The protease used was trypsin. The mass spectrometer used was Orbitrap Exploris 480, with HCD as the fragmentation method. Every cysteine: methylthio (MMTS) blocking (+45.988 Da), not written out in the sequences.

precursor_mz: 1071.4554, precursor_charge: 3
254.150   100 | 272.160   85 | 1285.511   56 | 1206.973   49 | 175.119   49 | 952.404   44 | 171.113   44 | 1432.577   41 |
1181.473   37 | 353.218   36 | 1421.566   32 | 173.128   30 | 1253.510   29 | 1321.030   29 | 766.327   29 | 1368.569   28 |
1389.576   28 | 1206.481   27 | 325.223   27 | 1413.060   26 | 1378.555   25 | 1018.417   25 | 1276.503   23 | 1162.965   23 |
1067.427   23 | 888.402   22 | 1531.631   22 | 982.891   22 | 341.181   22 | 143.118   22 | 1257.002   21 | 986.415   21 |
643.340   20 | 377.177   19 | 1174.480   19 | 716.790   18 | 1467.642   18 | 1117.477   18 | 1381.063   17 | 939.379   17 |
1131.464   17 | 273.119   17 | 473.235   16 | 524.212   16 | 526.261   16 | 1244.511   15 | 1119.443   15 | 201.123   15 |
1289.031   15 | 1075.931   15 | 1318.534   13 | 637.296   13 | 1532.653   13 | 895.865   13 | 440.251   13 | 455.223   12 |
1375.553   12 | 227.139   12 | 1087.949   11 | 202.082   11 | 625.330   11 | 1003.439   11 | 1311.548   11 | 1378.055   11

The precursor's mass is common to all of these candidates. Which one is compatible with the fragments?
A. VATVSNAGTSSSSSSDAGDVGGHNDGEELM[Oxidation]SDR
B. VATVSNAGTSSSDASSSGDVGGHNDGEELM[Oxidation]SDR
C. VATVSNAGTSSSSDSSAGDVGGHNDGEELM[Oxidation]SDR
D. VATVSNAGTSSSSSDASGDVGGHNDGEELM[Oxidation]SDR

B - VATVSNAGTSSSDASSSGDVGGHNDGEELM[Oxidation]SDR.

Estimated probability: 99%
Explained peaks:
y1 175.119
y3 377.177
y4 524.212
y5 637.296
y8 952.404
y9 1067.427
y10 1181.473
y11 1318.534
y12 1375.553
y13 1432.577
y13^2 716.790
y14 1531.631
y17^2 895.865
y18^2 939.379
y19^2 982.891
y20^2 1018.417
y21^2 1075.931
y22^2 1119.443
y23^2 1162.965
y24^2 1206.481
y25^2 1257.002
y26^2 1285.511
y27^2 1321.030
y28^2 1378.055
y29^2 1421.566
b2 171.113
b3 272.160
b7 643.340
y2-NH3 273.119
y8-CH4SO 888.402
y10-CH4SO 1117.477
y12-CH4SO 1311.548
y13-CH4SO 1368.569
y14-CH4SO 1467.642
y20-CH4SO^2 986.415
y24-CH4SO^2 1174.480
y26-CH4SO^2 1253.510
y26-H2O^2 1276.503
y27-CH4SO^2 1289.031
y29-CH4SO^2 1389.576
y29-NH3^2 1413.060
b3-H2O 254.150
b4-H2O 353.218
b5-H2O 440.251
b7-H2O 625.330
a2 143.118
int. TV-CO 173.128
int. TV 201.123
int. SN 202.082
y24^2 13C 1206.973
y28^2 13C 1378.555